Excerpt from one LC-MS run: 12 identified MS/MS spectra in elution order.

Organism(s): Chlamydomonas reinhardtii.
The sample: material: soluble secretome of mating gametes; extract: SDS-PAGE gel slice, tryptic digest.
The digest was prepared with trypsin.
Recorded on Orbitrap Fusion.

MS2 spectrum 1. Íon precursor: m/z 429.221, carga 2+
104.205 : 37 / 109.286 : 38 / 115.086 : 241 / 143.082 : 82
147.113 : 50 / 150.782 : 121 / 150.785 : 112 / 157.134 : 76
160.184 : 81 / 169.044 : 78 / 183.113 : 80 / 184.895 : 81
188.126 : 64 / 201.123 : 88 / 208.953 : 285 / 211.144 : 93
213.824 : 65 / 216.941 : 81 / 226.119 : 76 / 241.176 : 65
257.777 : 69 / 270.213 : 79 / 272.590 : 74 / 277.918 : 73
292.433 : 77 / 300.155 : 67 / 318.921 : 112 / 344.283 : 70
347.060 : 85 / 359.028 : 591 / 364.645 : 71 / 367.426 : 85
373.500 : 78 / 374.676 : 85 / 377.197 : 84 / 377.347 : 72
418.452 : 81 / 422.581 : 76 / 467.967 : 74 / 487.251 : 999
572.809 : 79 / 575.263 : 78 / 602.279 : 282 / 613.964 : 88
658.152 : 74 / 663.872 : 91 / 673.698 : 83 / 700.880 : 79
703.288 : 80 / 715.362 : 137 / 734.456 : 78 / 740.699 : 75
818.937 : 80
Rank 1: AALDPQDK - confident, 98%
Modifications: none; Backbone bonds with an ion: 4 of 7; From protein: Uncharacterized protein (CHLRE_02g117550v5, A8JGU6)
Peaks accounted for:
y4: 487.251
y5: 602.279
a2: 115.086
y6: 715.362
b2: 143.082
internal ALD: 300.155
y1: 147.113

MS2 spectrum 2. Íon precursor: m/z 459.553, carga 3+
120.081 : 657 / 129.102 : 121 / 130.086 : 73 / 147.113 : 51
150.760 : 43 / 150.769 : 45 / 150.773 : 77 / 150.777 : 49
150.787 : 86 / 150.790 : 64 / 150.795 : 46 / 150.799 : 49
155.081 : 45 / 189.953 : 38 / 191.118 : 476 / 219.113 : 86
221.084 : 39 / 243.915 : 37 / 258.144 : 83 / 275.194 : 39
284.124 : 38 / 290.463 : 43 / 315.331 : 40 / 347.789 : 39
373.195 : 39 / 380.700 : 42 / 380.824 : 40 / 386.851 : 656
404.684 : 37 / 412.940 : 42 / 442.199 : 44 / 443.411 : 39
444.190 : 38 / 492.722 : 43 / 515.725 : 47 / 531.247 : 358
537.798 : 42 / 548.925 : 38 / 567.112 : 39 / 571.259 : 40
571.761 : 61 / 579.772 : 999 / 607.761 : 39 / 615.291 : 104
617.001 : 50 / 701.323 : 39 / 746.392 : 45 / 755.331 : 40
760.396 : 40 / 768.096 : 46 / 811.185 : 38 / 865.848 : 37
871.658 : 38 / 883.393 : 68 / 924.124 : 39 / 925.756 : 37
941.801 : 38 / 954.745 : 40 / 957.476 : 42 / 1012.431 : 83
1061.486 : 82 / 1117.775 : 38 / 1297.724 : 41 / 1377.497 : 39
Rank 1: FAPGEDREAQEK - fairly confident, 90%
Modifications: none; Backbone bonds with an ion: 5 of 11; From protein: Elongation factor 3 (CHLRE_04g222700v5, A8ISZ1)
Peaks accounted for:
y10²⁺: 579.772
F immonium: 120.081
y10³⁺: 386.851
a2: 191.118
y9²⁺: 531.247
y1-H2O: 129.102
y11²⁺: 615.291
b2: 219.113
y2-H2O: 258.144
y9: 1061.486
y1-NH3: 130.086
y1: 147.113
internal PG: 155.081
y6²⁺: 380.700
y6: 760.396
y10-NH3²⁺: 571.259
internal PGE: 284.124

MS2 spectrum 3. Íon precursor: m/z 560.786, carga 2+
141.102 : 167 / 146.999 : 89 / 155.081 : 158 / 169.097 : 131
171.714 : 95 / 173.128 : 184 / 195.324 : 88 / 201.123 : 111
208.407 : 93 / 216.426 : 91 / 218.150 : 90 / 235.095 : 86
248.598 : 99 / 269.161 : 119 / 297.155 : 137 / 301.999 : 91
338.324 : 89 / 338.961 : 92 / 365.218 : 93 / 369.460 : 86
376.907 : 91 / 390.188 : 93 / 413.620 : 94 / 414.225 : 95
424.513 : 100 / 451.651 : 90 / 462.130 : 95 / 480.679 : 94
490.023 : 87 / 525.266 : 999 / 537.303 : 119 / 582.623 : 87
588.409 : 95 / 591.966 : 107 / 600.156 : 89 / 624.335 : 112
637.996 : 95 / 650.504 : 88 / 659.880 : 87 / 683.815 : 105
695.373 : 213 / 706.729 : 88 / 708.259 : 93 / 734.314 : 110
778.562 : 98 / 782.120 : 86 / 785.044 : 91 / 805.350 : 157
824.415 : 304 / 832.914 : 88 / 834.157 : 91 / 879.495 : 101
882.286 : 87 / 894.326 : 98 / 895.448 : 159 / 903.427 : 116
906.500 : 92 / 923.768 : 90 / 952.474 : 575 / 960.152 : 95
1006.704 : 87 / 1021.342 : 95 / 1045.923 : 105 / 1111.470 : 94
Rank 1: APGAEASTAFAK - confident, 99%
Modifications: none; Backbone bonds with an ion: 9 of 11
Peaks accounted for:
y11²⁺: 525.266
y10: 952.474
y8: 824.415
y7: 695.373
a2: 141.102
y9: 895.448
internal PG: 155.081
b4: 297.155
b2: 169.097
a4: 269.161
y5: 537.303
b10: 903.427
y6: 624.335
y2-NH3: 201.123
y3: 365.218
y2: 218.150

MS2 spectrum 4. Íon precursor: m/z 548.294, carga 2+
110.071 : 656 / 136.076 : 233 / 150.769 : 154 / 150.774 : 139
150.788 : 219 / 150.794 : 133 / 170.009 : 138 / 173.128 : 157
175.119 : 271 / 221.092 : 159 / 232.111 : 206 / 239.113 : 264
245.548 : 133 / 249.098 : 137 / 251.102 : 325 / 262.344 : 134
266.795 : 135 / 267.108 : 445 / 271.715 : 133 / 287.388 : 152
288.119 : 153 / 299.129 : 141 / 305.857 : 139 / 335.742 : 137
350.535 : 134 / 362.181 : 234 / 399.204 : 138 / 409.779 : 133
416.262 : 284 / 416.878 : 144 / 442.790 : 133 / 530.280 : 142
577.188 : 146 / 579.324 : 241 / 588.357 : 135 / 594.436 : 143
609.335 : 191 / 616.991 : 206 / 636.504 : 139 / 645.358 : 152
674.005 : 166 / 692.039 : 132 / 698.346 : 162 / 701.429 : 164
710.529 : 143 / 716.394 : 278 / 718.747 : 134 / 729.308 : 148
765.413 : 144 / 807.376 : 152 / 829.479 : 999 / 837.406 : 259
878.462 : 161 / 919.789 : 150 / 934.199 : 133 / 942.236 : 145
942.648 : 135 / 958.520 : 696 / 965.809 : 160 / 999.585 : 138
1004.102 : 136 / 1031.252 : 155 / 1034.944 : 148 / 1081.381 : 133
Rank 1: HELAEEVIR - confident, 99%
Modifications: none; Backbone bonds with an ion: 5 of 8; From protein: Pyrroline-5-carboxylate reductase catalytic N-terminal domain-containing protein (CHLRE_14g631600v5, A8IUR7)
Peaks accounted for:
y7: 829.479
y8: 958.520
H immonium: 110.071
b2: 267.108
y6: 716.394
y1: 175.119
a2: 239.113
b3-H2O: 362.181
y5: 645.358
b2-H2O: 249.098

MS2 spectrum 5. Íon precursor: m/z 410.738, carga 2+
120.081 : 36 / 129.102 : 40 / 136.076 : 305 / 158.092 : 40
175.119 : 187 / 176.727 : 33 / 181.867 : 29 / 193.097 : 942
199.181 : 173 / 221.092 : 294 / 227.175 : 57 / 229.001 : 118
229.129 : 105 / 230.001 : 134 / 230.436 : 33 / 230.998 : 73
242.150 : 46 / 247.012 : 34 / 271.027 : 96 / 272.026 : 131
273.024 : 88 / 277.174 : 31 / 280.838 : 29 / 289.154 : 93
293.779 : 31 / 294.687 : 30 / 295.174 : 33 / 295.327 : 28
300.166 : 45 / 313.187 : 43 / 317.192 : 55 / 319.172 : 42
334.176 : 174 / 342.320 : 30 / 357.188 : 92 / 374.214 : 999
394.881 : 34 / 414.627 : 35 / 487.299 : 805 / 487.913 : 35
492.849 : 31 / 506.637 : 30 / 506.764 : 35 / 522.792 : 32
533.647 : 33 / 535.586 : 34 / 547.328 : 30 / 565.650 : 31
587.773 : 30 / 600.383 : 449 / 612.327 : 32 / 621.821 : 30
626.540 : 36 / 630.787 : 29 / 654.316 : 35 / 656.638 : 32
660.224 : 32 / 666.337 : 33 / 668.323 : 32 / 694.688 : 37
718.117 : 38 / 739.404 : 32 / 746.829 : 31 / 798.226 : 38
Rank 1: GYLLGAAR - confident, 99%
Modifications: none; Backbone bonds with an ion: 5 of 7; From protein: monodehydroascorbate reductase (NADH) (CHLRE_17g712100v5, A0A2K3CPN0)
Peaks accounted for:
y4: 374.214
a2: 193.097
y5: 487.299
y6: 600.383
Y immonium: 136.076
b2: 221.092
y1: 175.119
b3: 334.176
internal LL-CO: 199.181
y2-NH3: 229.129
y4-NH3: 357.188
internal LL: 227.175
y3: 317.192
internal LGA: 242.150
y3-NH3: 300.166
internal LGAA: 313.187
y1-NH3: 158.092

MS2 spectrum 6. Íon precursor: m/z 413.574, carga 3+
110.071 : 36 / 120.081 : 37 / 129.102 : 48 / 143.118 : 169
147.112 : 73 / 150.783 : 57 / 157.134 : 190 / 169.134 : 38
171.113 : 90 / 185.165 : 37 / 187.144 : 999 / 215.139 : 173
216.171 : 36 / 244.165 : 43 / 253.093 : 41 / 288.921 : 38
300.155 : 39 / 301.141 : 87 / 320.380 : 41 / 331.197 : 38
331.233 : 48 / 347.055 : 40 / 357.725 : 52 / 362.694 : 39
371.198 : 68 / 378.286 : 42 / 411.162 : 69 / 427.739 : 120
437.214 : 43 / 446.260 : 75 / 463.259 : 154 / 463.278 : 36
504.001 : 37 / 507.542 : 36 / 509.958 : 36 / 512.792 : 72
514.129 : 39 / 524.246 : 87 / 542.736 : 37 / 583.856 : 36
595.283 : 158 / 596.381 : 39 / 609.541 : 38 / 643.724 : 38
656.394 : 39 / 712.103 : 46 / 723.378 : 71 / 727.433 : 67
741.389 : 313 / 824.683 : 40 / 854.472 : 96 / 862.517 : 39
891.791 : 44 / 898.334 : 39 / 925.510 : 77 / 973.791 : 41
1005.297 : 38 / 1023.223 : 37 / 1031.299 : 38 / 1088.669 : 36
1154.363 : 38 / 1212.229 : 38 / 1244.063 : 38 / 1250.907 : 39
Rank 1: TLVAIGTHDLAK - confident, 99%
Modifications: none; Backbone bonds with an ion: 8 of 11; From protein: phenylalanine--tRNA ligase (CHLRE_13g603900v5, A0A2K3D1B0)
Peaks accounted for:
a2: 187.144
y7: 741.389
b2: 215.139
internal VA-CO: 143.118
y9²⁺: 463.259
y8²⁺: 427.739
y8: 854.472
internal VA: 171.113
y9: 925.510
y4: 446.260
y1: 147.112
y10²⁺: 512.792
y7-H2O: 723.378
internal GTHD: 411.162
y7²⁺: 371.198
y3: 331.233
y1-H2O: 129.102
internal HDLA: 437.214
internal HD: 253.093
internal DLA: 300.155
b7: 656.394
H immonium: 110.071

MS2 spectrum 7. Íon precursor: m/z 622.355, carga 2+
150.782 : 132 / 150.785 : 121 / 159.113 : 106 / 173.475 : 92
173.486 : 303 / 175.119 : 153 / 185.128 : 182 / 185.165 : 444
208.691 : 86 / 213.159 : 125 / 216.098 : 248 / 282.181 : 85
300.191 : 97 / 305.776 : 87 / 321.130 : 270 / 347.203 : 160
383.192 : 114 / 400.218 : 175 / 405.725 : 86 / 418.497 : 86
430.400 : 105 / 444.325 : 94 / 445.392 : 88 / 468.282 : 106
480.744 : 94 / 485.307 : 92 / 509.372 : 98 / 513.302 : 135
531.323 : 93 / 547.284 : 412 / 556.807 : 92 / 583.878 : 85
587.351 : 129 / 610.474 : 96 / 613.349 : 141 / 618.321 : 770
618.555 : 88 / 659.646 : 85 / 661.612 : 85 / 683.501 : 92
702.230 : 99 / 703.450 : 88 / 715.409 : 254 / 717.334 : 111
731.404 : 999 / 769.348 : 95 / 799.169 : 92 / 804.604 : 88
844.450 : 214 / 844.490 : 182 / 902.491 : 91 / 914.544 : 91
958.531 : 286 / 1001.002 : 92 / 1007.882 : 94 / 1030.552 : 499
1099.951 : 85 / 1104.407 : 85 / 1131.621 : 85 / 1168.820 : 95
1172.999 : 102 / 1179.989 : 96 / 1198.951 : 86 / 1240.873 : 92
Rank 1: LATNILAAEATR - confident, 99%
Modifications: none; Backbone bonds with an ion: 8 of 11; From protein: Uncharacterized protein (CHLRE_06g298350v5, A8IP37)
Peaks accounted for:
y7: 731.404
y6: 618.321
y5: 547.284
y9: 958.531
b2: 185.128
y8: 844.490
b4: 400.218
y3: 347.203
y1: 175.119
p-H2O²⁺: 613.349
b5: 513.302
b4-NH3: 383.192
a5: 485.307
y11-H2O²⁺: 556.807

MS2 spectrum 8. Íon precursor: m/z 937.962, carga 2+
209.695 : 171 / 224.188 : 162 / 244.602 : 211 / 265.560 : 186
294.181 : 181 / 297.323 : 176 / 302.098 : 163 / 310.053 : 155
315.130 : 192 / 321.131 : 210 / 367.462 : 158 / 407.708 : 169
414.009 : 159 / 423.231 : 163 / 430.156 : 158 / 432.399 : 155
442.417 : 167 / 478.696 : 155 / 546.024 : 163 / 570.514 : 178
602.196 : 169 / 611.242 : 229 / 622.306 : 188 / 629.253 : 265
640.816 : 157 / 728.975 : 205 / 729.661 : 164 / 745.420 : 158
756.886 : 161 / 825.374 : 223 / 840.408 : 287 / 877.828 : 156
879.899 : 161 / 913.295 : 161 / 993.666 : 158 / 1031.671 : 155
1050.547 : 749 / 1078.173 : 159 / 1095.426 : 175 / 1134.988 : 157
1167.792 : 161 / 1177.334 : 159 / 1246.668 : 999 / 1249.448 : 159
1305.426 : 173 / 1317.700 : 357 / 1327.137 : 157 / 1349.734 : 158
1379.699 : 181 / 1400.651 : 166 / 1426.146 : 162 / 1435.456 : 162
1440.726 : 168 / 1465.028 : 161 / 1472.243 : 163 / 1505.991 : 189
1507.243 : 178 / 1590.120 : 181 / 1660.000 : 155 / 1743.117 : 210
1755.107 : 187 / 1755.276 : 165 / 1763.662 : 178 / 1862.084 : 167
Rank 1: GADGEQAPVPITEQTFSK - fairly confident, 90%
Modifications: none; Backbone bonds with an ion: 5 of 17; From protein: Coatomer subunit zeta (CHLRE_08g371450v5, A8JET7)
Peaks accounted for:
y11: 1246.668
y9: 1050.547
y12: 1317.700
y7: 840.408
b7: 629.253
b7-H2O: 611.242
b9: 825.374
internal GEQ: 315.130
internal PVP: 294.181
internal DGE: 302.098
b5: 430.156

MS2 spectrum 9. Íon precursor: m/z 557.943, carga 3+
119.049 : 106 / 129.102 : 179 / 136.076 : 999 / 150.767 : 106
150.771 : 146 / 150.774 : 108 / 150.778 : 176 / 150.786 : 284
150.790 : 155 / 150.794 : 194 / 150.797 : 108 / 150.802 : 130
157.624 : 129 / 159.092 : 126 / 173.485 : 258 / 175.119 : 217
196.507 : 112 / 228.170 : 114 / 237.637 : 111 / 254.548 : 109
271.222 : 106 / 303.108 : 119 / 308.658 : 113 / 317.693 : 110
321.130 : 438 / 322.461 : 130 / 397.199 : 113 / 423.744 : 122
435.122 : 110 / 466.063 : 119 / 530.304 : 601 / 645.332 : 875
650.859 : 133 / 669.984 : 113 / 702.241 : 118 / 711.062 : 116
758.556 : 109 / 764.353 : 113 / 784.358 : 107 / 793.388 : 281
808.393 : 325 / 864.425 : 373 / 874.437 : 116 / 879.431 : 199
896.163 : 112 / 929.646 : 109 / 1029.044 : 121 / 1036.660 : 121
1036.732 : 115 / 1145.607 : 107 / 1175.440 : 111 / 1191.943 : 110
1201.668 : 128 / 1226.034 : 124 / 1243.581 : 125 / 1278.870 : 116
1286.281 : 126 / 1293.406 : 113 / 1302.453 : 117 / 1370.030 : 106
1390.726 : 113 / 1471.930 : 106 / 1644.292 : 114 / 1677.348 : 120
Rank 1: KVTYWDAYDGNAIR - fairly confident, 90%
Modifications: none; Backbone bonds with an ion: 6 of 13
Peaks accounted for:
Y immonium: 136.076
y6: 645.332
y5: 530.304
b7: 864.425
y7: 808.393
b6: 793.388
y1: 175.119
y8: 879.431
W immonium: 159.092
b2: 228.170
b6²⁺: 397.199
b4-H2O²⁺: 237.637

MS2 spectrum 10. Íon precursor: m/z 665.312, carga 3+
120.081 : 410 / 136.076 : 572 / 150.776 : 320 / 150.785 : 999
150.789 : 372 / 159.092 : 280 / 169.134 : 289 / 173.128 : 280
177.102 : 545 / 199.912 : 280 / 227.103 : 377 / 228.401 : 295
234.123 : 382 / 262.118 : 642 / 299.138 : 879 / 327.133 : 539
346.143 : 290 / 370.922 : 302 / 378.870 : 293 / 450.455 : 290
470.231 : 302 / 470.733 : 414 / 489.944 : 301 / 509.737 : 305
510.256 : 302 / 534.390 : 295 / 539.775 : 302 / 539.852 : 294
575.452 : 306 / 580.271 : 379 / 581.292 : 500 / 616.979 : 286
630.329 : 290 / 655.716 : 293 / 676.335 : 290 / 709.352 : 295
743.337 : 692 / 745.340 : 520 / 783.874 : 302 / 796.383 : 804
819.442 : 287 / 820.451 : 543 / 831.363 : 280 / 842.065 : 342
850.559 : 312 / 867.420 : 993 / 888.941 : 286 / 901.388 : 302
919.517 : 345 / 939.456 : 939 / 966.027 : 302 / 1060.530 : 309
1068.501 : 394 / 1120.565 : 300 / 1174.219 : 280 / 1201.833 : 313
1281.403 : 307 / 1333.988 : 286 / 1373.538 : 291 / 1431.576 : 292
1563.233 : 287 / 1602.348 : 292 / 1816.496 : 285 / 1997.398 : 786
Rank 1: YYTPEWSTVASQASFEK - fairly confident, 90%
Modifications: none; Backbone bonds with an ion: 7 of 16; From protein: Coatomer subunit zeta (CHLRE_08g371450v5, A0A2K3DH79)
Peaks accounted for:
y8: 867.420
a2: 299.138
y7: 796.383
Y immonium: 136.076
b2: 327.133
y5: 581.292
F immonium: 120.081
y14²⁺: 783.874
y4: 510.256
y6: 709.352
W immonium: 159.092

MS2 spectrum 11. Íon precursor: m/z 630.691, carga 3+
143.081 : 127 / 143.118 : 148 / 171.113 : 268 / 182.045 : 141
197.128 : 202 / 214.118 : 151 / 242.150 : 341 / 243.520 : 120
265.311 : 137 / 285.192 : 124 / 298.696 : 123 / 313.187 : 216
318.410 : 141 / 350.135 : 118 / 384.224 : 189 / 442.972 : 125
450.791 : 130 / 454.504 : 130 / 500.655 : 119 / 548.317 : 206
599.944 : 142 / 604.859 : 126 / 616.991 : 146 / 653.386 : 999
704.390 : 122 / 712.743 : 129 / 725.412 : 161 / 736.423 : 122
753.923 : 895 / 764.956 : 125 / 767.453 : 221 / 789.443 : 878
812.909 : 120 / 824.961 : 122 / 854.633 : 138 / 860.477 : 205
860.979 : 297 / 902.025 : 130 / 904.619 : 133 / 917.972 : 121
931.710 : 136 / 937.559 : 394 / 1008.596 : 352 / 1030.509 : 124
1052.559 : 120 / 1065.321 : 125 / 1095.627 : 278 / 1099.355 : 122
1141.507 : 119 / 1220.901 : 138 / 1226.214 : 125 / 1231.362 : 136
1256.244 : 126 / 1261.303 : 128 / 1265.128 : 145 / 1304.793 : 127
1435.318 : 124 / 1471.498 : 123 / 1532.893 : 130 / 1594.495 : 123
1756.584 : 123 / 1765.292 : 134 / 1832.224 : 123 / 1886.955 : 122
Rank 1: VAAAAGGSPLSAGLSHLAALR - confident, 99%
Modifications: none; Backbone bonds with an ion: 11 of 20; From protein: pullulanase (CHLRE_11g476650v5, A0A2K3D8D2)
Peaks accounted for:
y13²⁺: 653.386
y16²⁺: 753.923
y17²⁺: 789.443
y9: 937.559
y10: 1008.596
b3: 242.150
y19²⁺ isotope: 860.979
y11: 1095.627
b2: 171.113
y7: 767.453
b4: 313.187
y11²⁺: 548.317
y19²⁺: 860.477
b5: 384.224
y15²⁺: 725.412
internal AAA: 214.118
a2: 143.118
internal AA: 143.081
y12²⁺: 604.859
a4: 285.192
y18²⁺: 824.961

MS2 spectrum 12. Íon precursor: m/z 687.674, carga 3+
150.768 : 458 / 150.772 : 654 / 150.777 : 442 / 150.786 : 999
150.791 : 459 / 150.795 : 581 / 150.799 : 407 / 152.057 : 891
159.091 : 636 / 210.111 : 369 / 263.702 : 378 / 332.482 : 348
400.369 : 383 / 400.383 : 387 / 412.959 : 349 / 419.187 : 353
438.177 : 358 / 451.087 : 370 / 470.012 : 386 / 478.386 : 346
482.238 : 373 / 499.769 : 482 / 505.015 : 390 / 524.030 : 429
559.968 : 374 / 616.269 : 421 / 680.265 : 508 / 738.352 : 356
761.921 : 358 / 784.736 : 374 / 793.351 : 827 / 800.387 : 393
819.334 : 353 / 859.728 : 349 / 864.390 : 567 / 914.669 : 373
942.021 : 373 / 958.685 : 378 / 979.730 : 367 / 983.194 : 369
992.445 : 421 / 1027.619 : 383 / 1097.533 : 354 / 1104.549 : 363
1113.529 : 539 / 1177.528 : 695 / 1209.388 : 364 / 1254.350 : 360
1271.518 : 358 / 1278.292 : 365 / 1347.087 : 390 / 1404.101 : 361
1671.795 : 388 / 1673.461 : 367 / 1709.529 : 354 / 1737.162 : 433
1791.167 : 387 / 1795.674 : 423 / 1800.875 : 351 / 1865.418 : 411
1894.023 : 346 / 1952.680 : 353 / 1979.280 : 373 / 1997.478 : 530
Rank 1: EALWLATVGGAQALNM(ox)EDR - fairly confident, 90%
Modifications: oxidation on M16; Backbone bonds with an ion: 6 of 18; From protein: Guanine deaminase (CHLRE_03g145267v5, A0A2K3DVB1)
Peaks accounted for:
y6: 793.351
y11: 1177.528
W immonium: 159.091
y7: 864.390
y11-CH4SO: 1113.529
y5: 680.265
y5-CH4SO: 616.269
y8: 992.445
y7-CH4SO: 800.387
b4-H2O: 482.238
y3: 419.187